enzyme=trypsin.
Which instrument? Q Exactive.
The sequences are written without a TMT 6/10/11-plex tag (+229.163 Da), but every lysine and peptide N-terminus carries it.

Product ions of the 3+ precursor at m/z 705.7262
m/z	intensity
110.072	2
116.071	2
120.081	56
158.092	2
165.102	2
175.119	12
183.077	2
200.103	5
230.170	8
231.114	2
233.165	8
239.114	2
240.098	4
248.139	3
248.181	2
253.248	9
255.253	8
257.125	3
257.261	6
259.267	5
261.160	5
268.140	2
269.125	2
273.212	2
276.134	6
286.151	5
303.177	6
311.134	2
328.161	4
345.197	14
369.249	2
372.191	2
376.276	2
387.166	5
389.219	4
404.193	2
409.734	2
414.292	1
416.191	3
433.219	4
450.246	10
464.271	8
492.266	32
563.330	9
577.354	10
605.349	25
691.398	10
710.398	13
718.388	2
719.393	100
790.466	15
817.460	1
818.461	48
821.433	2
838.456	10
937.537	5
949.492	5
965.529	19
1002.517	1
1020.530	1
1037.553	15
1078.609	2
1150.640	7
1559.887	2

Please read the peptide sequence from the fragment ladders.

Since the precursor at m/z 705.7262 has charge 3+, its neutral mass is 2114.157 Da.

The y series goes from the C-terminus, and its starting value is water plus a proton (19.018):
y1 175.119: +156.101 = R
y2 303.177: +128.058 = Q
y3 450.246: +147.069 = F
y4 563.330: +113.084 = L/I
y5 710.398: +147.068 = F
y6 838.456: +128.058 = Q
y8 1037.553: +199.097 = tentatively A + Q, order unknown
y9 1150.640: +113.087 = L/I
What is left from the last y ion to MH+: 964.52 = an open gap

Start at 1.007 (a proton) and follow the b series from the N-terminus:
b1 345.197: +344.190 = D with the terminal +229.16
b2 492.266: +147.069 = F
b3 605.349: +113.083 = L/I
b4 719.393: +114.044 = N
b5 818.461: +99.068 = V
b6 965.529: +147.068 = F
b7 1078.609: +113.080 = L/I

Putting the steps together: DFLNVFL[gap 199.097]QFLFQR. This is not a full sequence. Read L as L or I.

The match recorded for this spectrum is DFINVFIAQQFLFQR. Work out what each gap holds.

The gap of 199.097 is AQ, calculated 199.096.
Calculated mass 2114.152 Da; observed 2114.157 Da.

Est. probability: 99%
Ion assignments:
120.08 → imm. F
158.09 → y1-NH3
175.12 → y1
200.10 → int(AQ)
230.17 → intact tag
233.17 → int(FI-CO)
248.14 → int(QF-CO)
257.13 → int(QQ)
261.16 → int(FI)
276.13 → int(QF)
286.15 → y2-NH3
303.18 → y2
328.16 → int(AQQ)
345.20 → b1
389.22 → int(QFL)
404.19 → int(QQF)
433.22 → y3-NH3
450.25 → y3
464.27 → a2
492.27 → b2
563.33 → y4
577.35 → a3
605.35 → b3
691.40 → a4
710.40 → y5
719.39 → b4
790.47 → a5
818.46 → b5
821.43 → y6-NH3
838.46 → y6
937.54 → a6
949.49 → y7-NH3
965.53 → b6
1020.53 → y8-NH3
1037.55 → y8
1078.61 → b7
1150.64 → y9